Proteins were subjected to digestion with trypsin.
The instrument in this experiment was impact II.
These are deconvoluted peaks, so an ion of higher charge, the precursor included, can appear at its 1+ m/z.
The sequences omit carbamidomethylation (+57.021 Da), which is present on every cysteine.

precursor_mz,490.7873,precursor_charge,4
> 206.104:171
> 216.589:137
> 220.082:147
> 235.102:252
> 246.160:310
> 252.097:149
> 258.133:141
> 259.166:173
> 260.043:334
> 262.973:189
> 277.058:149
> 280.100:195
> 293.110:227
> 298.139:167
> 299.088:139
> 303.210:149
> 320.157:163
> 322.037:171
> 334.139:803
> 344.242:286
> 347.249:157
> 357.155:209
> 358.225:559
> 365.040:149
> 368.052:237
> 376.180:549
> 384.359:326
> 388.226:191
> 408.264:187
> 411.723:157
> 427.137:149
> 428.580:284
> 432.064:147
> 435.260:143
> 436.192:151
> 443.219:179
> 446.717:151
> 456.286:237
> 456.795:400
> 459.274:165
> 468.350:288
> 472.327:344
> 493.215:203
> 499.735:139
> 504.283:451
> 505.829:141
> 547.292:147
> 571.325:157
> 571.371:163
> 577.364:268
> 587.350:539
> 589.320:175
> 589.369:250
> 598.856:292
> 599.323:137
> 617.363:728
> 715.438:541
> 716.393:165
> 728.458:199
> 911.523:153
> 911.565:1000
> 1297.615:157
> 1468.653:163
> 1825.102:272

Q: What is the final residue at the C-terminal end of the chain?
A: R = arginine.

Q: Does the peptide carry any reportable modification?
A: None to report.

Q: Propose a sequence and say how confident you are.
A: KFVELFADVPVKDILAR, probability 99%

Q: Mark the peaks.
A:
246.16,y2
334.14,internal FAD
347.25,a3
358.23,y6 2+
456.29,y8 2+
472.33,y4
504.28,b4
505.83,y9 2+
587.35,y5
589.37,a5
598.86,y11 2+
617.36,b5
715.44,y6
911.57,y8

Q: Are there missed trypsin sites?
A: The number of missed sites is 2: after K1 and K12.

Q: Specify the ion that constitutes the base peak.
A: At m/z 911.565: y8, corresponding to the last 8 residues (PVKDILAR), charge 1+.

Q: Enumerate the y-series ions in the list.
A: y2, y4, y5, y6, y8, y9 and y11.